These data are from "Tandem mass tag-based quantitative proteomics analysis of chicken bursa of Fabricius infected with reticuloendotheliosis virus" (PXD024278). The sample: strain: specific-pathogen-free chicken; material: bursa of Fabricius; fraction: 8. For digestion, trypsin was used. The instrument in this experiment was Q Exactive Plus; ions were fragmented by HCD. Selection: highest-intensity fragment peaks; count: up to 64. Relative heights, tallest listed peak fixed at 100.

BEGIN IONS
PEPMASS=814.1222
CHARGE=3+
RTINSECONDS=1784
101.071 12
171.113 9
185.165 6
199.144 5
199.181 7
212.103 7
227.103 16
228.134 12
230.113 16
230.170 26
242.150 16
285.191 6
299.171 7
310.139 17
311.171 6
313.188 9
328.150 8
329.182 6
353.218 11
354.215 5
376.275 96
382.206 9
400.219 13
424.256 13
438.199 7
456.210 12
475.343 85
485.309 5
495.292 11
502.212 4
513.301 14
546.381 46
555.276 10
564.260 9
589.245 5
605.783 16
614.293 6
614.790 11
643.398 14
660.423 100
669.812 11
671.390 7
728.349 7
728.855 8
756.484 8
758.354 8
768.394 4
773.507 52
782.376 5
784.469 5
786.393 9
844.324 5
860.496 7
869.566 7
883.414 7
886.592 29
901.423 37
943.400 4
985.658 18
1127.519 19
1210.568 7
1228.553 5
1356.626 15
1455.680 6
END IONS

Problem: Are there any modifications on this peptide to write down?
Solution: Yes: a TMT 6/10/11-plex tag on K22.

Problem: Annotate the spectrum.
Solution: y1+ at 376.275, y2+ at 475.343, y3+ at 546.381, y4+ at 660.423, y5+ at 773.507, y6+ at 886.592, y7+ at 985.658, b2+ at 171.113, b3+ at 242.150, b4+ at 313.188, b5+ at 400.219, b6+ at 513.301, b9+ at 786.393, b10+ at 901.423, b12+ at 1127.519, b14+ at 1356.626, y4-NH3+ at 643.398, y5-NH3+ at 756.484, y6-NH3+ at 869.566, b5-H2O+ at 382.206, b6-H2O+ at 495.292, b9-H2O+ at 768.394, b10-H2O+ at 883.414, b13-H2O+ at 1210.568, a4+ at 285.191, a6+ at 485.309, internal VV at 199.144, internal TQ-H2O at 212.103, internal PE at 227.103, internal QV at 228.134, internal TQ at 230.113, internal INA at 299.171, internal PET-H2O at 310.139, internal TQV-H2O at 311.171, internal PET at 328.150, internal TQV at 329.182, internal PETQ at 456.210, internal PETQV at 555.276, Imm-Q at 101.071, tag ion at 230.170

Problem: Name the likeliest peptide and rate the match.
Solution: LGAASLGSEDPETQVVLINAVK(+229.16)
Assignment confidence: 99%
Other contenders: none close